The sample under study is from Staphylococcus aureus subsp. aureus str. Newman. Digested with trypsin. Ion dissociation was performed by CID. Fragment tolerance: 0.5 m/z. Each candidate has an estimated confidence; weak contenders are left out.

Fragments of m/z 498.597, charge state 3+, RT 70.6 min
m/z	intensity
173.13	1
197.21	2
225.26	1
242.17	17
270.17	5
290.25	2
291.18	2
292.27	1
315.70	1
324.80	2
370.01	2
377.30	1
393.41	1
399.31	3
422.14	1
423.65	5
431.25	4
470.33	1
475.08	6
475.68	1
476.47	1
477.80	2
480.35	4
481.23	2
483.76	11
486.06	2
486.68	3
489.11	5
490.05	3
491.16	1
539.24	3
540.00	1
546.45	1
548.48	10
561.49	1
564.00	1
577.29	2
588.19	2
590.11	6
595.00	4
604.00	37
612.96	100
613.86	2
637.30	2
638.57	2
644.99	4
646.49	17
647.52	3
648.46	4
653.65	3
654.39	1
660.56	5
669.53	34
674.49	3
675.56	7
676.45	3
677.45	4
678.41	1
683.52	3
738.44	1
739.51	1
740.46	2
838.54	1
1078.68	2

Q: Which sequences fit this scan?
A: (cam)-VLEFYHPEFKK, strong, 85%; else something else, very weak, 15%

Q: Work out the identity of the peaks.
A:
242.17 a2
270.17 b2
399.31 b3
423.65 b6^2
475.08 y7^2
548.48 y8^2
604.00 y9-H2O^2
612.96 y9^2
648.46 y5
669.53 y10^2
674.49 b10^2

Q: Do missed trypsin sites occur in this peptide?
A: No cut occurred after K10, so the count is 1.